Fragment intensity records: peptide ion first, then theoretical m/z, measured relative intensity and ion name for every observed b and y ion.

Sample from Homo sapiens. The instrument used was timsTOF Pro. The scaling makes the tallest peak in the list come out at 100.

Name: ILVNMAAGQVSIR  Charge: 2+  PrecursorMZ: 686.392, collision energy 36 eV
227.175/45.61 b2; 288.203/34.47 y2; 326.244/49.05 b3; 375.235/32.96 y3; 440.287/14.56 b4; 474.303/26.83 y4; 571.327/36.01 b5; 602.362/54.00 y5
642.364/26.44 b6; 659.383/73.58 y6; 730.421/100.00 y7; 801.458/65.92 y8; 898.482/9.58 b9; 932.498/26.83 y9; 997.550/50.59 b10; 1046.541/32.18 y10
1145.609/71.24 y11

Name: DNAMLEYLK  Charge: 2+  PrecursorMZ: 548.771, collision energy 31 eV
301.114/71.19 b3; 423.260/84.77 y3; 552.303/70.36 y4; 665.387/48.32 y5; 796.427/34.74 y6; 867.464/55.91 y7; 981.507/100.00 y8

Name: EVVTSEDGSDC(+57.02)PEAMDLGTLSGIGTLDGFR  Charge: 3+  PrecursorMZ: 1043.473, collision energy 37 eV
568.309/84.13 y11 2+; 645.309/61.91 b6; 708.367/28.56 y6; 765.389/68.26 y7; 926.959/100.00 y18 2+; 935.495/98.39 y9; 1022.527/7.14 y10; 1179.447/46.83 b11
1293.680/46.02 y13; 1406.764/93.65 y14

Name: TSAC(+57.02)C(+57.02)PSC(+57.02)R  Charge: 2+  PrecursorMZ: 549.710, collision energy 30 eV
420.155/72.95 b4; 422.182/84.67 y3; 519.234/100.00 y4; 679.265/88.28 y5; 839.296/76.56 y6; 910.333/62.16 y7; 997.365/23.43 y8

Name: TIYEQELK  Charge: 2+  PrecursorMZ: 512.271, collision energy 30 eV
260.197/73.05 y2; 378.202/60.99 b3; 517.298/51.07 y4; 635.304/39.72 b5; 646.341/70.90 y5; 809.404/100.00 y6; 922.488/53.91 y7

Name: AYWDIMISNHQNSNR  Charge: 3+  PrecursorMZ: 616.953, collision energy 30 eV
478.718/97.80 y8 2+; 535.260/44.21 y9 2+; 600.781/100.00 y10 2+; 618.295/52.20 y5; 657.323/93.46 y11 2+; 714.836/78.27 y12 2+; 755.354/38.40 y6; 807.876/86.23 y13 2+
869.397/64.50 y7; 889.407/15.22 y14 2+; 956.429/81.15 y8; 1069.513/47.83 y9

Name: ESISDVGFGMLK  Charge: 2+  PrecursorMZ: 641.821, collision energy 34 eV
417.198/19.15 b4; 448.259/45.04 y4; 595.327/80.86 y5; 652.349/100.00 y6; 751.417/26.59 y7; 866.444/38.65 y8; 953.476/55.66 y9; 1066.560/7.80 y10
1153.592/20.92 y11

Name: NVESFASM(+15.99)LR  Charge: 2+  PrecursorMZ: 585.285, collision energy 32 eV
288.203/80.47 y2; 343.161/100.00 b3; 435.238/76.42 y3; 522.270/47.14 y4; 593.308/84.57 y5; 740.376/80.47 y6; 827.408/52.83 y7; 956.451/40.65 y8
1055.519/7.32 y9

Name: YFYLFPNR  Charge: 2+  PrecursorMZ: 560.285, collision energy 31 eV
311.139/55.08 b2; 386.215/50.24 y3; 533.283/39.58 y4; 646.367/100.00 y5; 809.430/69.53 y6; 956.499/35.30 y7

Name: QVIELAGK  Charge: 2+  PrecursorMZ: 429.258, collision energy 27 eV
275.171/37.13 y3; 388.255/35.72 y4; 470.261/28.56 b4; 517.298/48.56 y5; 630.382/100.00 y6; 729.451/38.21 y7

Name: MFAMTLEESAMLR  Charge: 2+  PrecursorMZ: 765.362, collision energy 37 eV
279.116/82.71 b2; 350.153/76.90 b3; 490.281/77.88 y4; 706.355/100.00 y6; 824.368/62.50 b7; 835.398/81.74 y7; 948.482/58.64 y8; 1049.530/53.86 y9

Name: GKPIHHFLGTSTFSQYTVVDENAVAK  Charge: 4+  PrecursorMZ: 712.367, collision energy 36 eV
317.218/8.64 y3; 388.255/45.68 y4; 396.261/22.53 b4; 409.227/33.96 b7 2+; 423.222/47.85 y8 2+; 465.769/29.32 b8 2+; 494.280/29.32 b9 2+; 502.298/44.14 y5
533.319/34.57 b5; 544.804/28.39 b10 2+; 588.320/36.43 b11 2+; 631.341/37.04 y6; 638.844/29.64 b12 2+; 670.378/12.66 b6; 712.357/29.32 y13 2+; 712.378/43.21 b13 2+
746.368/100.00 y7; 755.894/16.66 b14 2+; 817.447/26.25 b7; 819.923/29.64 b15 2+; 836.415/38.89 y15 2+; 845.436/73.78 y8; 901.455/31.47 b16 2+; 930.531/4.01 b8
944.505/50.93 y9; 951.979/29.93 b17 2+; 987.552/21.91 b9; 1001.513/22.22 b18 2+; 1045.552/28.71 y10; 1088.600/16.98 b10; 1175.632/20.06 b11; 1208.616/8.03 y11